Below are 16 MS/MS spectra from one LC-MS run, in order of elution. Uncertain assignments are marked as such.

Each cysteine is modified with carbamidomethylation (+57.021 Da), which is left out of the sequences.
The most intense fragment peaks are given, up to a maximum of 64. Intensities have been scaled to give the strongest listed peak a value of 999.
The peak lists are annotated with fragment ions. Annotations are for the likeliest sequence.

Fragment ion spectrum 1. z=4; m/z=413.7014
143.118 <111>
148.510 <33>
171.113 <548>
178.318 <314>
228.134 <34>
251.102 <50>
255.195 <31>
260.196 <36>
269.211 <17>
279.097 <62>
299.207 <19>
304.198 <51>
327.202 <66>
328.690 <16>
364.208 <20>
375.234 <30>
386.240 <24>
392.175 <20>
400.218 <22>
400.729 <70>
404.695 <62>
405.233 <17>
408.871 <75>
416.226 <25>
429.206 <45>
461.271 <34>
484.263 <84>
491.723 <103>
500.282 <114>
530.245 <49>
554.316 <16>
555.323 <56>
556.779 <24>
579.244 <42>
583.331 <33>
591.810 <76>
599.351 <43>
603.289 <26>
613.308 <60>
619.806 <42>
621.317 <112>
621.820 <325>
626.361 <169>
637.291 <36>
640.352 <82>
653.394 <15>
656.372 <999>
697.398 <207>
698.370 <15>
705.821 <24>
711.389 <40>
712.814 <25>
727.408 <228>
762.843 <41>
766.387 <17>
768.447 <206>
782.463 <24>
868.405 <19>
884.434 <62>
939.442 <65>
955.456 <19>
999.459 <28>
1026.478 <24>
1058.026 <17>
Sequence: unidentified

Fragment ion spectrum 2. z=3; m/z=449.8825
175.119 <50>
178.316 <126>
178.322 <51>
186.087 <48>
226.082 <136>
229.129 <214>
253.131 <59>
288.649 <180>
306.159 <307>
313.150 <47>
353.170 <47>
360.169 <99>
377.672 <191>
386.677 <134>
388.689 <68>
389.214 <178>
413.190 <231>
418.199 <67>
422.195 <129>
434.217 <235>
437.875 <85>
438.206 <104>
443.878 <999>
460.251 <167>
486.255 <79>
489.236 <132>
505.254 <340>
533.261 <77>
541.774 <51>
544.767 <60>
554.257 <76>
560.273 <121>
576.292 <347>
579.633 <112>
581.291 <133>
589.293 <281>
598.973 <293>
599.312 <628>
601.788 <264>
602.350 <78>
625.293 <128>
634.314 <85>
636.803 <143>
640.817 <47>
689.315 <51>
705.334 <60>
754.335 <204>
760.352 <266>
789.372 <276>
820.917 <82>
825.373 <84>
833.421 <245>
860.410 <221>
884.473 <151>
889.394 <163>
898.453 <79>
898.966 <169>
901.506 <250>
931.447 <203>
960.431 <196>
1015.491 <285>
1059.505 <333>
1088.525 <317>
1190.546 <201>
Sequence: no reliable match

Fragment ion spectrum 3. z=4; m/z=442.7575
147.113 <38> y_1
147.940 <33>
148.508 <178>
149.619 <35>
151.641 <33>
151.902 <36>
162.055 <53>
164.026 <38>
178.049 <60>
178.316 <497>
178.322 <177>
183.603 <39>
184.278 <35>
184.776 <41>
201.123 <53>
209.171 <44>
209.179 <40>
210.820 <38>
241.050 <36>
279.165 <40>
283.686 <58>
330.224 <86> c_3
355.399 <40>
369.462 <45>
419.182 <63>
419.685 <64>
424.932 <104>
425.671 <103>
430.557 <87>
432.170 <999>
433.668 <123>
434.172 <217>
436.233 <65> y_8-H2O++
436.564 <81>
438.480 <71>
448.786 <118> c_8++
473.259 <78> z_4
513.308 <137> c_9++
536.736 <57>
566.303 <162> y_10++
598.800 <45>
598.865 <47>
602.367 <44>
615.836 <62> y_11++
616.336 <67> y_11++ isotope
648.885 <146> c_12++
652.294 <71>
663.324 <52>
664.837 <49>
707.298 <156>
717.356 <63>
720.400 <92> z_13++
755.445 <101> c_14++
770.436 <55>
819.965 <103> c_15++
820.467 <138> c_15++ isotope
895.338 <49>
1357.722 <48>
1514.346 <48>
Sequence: RGVKPVLEEGLTRGEK
Probability: 0.95
Alternatives: -

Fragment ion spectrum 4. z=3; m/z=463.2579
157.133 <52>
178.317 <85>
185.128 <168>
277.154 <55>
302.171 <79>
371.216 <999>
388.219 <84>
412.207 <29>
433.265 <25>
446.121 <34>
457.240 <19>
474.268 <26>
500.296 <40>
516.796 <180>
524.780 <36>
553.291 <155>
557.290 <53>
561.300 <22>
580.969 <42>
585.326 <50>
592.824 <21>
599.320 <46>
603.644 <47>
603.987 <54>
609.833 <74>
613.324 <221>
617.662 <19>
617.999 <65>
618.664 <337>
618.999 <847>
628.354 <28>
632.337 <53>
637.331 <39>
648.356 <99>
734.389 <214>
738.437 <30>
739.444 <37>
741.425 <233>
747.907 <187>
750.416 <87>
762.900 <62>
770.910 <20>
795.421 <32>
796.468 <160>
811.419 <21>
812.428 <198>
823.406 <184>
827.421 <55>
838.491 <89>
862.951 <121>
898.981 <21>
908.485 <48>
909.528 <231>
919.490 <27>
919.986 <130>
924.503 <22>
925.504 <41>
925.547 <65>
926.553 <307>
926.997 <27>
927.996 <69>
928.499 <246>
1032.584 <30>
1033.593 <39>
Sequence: no confident match

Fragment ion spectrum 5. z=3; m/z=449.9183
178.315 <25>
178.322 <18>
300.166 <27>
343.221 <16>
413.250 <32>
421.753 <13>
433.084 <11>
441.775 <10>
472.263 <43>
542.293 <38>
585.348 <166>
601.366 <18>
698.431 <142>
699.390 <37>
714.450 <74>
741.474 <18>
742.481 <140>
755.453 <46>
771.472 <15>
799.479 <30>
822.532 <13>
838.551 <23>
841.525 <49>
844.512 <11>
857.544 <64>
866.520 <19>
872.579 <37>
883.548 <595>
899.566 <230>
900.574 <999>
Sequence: not identified

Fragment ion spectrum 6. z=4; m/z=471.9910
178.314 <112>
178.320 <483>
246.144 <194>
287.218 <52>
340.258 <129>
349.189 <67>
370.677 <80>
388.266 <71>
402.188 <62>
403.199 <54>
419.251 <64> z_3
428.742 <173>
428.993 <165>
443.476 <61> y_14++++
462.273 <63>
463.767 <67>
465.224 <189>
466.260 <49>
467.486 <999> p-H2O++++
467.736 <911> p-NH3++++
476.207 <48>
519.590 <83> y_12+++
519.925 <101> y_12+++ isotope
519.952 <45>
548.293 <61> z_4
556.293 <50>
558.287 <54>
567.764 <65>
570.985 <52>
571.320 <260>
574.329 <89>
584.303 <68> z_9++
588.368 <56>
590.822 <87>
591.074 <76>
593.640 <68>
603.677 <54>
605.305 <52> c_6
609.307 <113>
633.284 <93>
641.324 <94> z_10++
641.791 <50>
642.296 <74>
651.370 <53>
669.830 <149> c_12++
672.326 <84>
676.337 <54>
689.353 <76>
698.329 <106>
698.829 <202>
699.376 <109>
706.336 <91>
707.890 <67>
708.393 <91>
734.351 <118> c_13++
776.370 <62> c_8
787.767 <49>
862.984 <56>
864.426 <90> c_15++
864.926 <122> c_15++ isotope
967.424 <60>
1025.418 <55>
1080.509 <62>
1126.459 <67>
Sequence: GGTIVCNGYKDREFIR
Probability: 0.40
Alternatives: -
Looks chimeric with: LRTEGDMM[+15.9949]LAMK [z=3] - 349.189 is y_3 | 462.273 is y_4 | 609.307 is y_5 | 672.326 is b_6

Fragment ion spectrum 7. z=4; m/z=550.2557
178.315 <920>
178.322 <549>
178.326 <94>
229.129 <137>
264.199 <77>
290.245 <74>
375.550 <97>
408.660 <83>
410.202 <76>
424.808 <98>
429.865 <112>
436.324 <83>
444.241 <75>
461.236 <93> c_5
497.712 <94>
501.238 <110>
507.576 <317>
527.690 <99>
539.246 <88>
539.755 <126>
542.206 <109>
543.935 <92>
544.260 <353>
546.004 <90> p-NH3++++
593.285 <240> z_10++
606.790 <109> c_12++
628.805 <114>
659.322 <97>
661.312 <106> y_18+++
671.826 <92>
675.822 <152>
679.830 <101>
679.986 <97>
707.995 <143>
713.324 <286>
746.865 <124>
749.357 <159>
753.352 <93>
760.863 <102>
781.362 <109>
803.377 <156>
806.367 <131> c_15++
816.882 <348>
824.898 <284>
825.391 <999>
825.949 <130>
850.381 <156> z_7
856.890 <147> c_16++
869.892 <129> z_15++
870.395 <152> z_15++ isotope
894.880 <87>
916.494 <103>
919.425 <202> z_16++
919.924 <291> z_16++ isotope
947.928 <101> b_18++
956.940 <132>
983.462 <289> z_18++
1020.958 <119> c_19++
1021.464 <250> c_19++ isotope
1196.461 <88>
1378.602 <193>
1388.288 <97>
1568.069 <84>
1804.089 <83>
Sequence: TDAGVHACGQVVHFDTQAER
Probability: 0.85
Alternatives: -

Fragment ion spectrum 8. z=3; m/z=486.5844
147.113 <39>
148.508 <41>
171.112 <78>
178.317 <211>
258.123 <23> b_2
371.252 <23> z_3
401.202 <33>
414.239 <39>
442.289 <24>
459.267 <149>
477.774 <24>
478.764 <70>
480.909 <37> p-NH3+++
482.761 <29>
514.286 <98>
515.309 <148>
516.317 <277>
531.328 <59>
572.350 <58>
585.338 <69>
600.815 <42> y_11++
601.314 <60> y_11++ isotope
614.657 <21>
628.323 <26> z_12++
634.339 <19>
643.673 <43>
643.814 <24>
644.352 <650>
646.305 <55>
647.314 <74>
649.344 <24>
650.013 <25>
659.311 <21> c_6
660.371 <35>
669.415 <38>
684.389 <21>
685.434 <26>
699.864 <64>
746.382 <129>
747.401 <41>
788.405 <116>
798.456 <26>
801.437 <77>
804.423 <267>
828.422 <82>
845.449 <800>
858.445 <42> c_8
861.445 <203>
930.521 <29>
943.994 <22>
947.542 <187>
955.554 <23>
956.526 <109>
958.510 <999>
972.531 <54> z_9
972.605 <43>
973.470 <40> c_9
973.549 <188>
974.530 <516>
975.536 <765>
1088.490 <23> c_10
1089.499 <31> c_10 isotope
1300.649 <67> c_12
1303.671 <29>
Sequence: WAPDATAKDDVIR
Probability: 0.55
Alternatives: -
Looks chimeric with: ASELLGLNR [z=2] - 401.202 is b_4 | 459.267 is y_4 | 514.286 is b_5 | 572.350 is y_5 | 684.389 is b_7 | 685.434 is y_6

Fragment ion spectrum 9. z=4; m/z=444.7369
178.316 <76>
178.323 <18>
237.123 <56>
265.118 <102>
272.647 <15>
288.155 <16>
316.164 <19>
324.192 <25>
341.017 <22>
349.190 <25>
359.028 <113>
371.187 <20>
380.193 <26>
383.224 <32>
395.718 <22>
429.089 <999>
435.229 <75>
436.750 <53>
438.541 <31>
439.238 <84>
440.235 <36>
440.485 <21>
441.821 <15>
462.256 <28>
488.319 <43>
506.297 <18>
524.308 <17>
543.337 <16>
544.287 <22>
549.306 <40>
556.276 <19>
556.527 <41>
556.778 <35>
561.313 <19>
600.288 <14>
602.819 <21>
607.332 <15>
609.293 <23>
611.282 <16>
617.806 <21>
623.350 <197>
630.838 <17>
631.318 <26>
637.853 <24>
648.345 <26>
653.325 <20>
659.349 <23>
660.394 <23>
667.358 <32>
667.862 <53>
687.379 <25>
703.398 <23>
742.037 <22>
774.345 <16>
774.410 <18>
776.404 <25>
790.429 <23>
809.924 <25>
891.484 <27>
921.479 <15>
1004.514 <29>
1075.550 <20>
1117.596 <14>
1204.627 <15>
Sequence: unidentified
Part of the spectrum fits: GKGGPFSQLDLSK [z=3] - 462.256 is y_4 | 544.287 is b_6 | 631.318 is b_7 | 703.398 is y_6 | 790.429 is y_7

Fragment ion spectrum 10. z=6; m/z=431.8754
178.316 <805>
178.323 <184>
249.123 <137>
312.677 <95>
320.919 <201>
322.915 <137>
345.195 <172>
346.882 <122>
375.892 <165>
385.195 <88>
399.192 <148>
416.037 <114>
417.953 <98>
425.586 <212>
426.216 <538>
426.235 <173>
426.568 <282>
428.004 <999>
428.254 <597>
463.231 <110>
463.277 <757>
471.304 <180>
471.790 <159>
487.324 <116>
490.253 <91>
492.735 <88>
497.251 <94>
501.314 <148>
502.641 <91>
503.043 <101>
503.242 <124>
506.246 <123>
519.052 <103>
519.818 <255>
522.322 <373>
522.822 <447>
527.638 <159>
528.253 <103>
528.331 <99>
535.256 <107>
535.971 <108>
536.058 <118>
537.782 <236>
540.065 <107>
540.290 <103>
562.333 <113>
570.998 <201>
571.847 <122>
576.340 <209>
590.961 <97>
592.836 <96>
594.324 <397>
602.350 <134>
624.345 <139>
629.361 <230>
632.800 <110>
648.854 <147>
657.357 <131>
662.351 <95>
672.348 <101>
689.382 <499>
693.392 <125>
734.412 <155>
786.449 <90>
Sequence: unknown

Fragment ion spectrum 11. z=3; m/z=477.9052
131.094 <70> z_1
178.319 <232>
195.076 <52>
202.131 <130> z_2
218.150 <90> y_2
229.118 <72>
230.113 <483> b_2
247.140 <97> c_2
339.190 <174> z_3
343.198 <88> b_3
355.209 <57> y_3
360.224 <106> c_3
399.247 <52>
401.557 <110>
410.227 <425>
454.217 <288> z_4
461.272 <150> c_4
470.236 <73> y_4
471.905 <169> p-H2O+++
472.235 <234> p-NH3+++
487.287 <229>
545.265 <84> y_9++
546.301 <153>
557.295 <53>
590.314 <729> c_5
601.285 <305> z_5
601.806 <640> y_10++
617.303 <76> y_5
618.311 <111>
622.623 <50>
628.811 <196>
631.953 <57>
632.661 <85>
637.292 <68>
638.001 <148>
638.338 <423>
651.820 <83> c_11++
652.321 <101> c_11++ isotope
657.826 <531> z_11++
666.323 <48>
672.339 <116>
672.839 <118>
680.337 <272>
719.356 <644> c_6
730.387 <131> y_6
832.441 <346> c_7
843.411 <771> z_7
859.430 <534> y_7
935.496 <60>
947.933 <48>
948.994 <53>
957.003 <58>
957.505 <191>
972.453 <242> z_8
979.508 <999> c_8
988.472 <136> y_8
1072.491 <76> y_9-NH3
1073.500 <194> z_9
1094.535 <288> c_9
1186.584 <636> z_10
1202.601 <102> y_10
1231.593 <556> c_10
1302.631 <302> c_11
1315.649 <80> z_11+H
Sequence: TQLTEEIFDHAK
Probability: 0.90
Alternatives: -

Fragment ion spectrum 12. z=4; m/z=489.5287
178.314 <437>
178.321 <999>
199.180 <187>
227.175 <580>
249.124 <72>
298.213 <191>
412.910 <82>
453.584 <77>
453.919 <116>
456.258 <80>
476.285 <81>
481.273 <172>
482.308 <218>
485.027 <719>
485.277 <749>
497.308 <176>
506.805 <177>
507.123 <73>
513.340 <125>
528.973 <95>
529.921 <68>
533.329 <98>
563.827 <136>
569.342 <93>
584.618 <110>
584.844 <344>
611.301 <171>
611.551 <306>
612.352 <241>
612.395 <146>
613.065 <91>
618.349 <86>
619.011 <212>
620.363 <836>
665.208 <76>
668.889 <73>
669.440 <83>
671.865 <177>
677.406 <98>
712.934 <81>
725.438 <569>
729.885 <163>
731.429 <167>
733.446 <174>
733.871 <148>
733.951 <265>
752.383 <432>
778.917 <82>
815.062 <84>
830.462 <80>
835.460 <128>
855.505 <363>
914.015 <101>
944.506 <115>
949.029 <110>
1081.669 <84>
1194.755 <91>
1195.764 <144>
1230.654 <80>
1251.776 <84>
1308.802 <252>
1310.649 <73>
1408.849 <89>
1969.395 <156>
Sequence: unknown

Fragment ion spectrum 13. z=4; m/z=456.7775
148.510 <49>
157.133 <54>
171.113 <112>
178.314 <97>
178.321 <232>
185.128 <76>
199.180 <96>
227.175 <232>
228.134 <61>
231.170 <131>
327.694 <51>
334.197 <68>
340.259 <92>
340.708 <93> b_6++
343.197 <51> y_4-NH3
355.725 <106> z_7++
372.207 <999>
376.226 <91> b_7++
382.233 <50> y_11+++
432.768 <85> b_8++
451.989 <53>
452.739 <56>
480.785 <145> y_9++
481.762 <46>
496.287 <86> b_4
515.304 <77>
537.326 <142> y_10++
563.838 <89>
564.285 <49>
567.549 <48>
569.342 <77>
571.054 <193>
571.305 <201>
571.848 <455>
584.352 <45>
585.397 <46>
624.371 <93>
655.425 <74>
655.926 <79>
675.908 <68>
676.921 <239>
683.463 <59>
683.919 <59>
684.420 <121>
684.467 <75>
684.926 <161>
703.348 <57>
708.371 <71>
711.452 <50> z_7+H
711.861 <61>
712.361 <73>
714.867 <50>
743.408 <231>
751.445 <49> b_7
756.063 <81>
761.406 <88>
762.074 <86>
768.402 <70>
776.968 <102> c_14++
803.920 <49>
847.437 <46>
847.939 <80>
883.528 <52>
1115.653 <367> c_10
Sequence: RPLELAAIYARPLAAAK
Probability: 0.35
Alternatives: -

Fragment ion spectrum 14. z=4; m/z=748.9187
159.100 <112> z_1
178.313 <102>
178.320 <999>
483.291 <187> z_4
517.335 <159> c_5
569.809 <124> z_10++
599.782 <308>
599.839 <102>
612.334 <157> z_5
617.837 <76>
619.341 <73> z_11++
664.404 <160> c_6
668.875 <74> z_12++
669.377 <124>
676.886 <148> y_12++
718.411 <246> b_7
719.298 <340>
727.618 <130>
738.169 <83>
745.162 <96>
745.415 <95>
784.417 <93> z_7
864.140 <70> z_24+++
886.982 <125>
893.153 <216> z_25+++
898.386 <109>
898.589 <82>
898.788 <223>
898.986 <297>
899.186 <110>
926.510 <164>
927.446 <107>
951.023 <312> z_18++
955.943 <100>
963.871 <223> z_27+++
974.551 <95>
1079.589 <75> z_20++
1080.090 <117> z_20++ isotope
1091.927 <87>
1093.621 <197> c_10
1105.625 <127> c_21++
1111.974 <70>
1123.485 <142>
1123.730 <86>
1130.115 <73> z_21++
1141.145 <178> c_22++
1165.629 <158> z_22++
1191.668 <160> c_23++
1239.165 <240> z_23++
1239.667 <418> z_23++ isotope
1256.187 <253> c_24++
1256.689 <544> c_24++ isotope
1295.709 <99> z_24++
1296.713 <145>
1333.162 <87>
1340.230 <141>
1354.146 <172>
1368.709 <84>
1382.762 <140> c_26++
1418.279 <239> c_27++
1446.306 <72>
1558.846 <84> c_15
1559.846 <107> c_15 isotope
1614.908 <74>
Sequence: SLVSLFATKEEPAAPVVVEKPATERPAR
Probability: 0.99
Alternatives: -

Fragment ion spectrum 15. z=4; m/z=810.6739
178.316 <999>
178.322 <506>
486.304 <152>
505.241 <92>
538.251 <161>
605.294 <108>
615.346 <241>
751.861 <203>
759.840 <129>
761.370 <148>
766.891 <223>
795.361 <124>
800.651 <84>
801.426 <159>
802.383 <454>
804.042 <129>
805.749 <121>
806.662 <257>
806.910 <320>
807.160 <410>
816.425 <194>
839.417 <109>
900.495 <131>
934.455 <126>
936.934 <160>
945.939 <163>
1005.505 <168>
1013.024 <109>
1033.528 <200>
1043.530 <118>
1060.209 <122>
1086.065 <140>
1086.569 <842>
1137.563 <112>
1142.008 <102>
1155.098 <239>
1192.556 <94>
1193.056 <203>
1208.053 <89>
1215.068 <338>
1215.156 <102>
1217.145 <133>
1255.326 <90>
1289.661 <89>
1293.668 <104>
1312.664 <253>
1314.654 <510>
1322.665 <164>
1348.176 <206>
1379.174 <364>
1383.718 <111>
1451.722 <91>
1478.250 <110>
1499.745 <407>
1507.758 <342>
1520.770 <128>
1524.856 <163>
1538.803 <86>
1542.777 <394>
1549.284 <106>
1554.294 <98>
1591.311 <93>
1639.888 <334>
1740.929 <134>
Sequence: unassigned

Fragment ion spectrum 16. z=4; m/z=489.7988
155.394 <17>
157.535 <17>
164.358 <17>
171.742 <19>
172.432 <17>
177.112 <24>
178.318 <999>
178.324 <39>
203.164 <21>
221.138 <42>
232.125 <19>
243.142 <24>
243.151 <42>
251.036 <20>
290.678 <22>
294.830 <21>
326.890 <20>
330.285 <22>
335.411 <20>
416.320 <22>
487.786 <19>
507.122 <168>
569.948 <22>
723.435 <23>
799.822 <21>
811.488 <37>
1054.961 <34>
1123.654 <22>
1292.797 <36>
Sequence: not identified

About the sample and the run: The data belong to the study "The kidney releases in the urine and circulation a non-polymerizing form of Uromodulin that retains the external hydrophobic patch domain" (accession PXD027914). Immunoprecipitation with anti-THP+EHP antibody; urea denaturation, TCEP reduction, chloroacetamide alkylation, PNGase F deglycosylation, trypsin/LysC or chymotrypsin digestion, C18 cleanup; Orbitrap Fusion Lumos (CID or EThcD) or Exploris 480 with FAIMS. Experimental condition: organism: Homo sapiens; method: Orbitrap Fusion Lumos, trypsin digest, EThcD. Proteolytic enzyme: trypsin. Ions fragmented via EThcD.